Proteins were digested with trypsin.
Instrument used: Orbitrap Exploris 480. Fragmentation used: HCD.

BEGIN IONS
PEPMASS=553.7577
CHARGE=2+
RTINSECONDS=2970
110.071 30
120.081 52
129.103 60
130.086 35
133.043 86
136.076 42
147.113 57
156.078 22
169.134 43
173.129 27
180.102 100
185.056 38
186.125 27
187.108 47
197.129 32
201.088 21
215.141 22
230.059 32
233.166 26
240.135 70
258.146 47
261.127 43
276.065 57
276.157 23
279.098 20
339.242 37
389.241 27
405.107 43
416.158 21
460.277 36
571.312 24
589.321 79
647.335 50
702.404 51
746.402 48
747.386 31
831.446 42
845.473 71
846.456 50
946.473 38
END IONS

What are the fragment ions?
147.11: y1
276.16: y2
389.24: y3
460.28: y4
589.32: y5
702.40: y6
831.45: y7
946.47: y8
276.07: b2
405.11: b3
129.10: y1-H2O
130.09: y1-NH3
258.15: y2-H2O
571.31: y5-H2O
133.04: a1

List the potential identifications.
C(cam)DEIEALEK, 0.99

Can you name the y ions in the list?
y1, y2, y3, y4, y5, y6, y7 and y8.

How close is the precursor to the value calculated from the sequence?
The error is +4.2 ppm relative to the theoretical m/z of 553.7553.

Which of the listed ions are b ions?
b2 and b3.